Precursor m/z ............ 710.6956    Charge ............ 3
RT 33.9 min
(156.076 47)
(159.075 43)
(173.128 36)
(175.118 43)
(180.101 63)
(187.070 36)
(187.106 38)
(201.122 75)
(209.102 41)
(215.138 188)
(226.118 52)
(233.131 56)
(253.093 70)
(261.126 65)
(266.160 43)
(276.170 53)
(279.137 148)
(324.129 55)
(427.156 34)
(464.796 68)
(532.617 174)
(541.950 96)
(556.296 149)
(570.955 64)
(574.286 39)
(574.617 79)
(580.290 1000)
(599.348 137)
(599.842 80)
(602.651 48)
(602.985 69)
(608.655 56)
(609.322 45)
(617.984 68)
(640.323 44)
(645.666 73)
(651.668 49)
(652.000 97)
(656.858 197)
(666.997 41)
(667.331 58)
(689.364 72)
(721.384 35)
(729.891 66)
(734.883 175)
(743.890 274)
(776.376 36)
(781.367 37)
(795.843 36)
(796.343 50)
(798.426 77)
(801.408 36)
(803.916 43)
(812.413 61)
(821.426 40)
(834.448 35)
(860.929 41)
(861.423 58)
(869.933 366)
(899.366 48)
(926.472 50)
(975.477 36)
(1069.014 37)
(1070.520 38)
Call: LKNRFLRPGDDSSHDLM(ox)L
Confidence: 90%
Competing matches: none
Mods: oxidation on M17; Calculated monoisotopic mass: 2129.0688 Da; Precursor error: -1.8 ppm; Measured neutral mass: 2129.065 Da; Residues the ladder does not order: L1-R7, P8-D10, M17-L18
Peak annotations: 215.138 y2-CH4SO+ | 261.126 y2-H2O+ | 279.137 y2+ | 427.156 int(DSSH) | 464.796 b7++ | 599.348 b10++ | 656.858 b11++ | 689.364 p-CH4SO+++ | 734.883 b13-H2O++ | 743.890 b13++ | 812.413 b14++ | 860.929 b15-H2O++ | 861.423 b15-NH3++ | 869.933 b15++ | 926.472 b16++

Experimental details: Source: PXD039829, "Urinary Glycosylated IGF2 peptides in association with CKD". organism=Homo sapiens. Conditions of this sample: material: urine; method: CE-MS/MS, Orbitrap Velos, positive mode, HCD. Proteolytic digestion was not part of the sample preparation.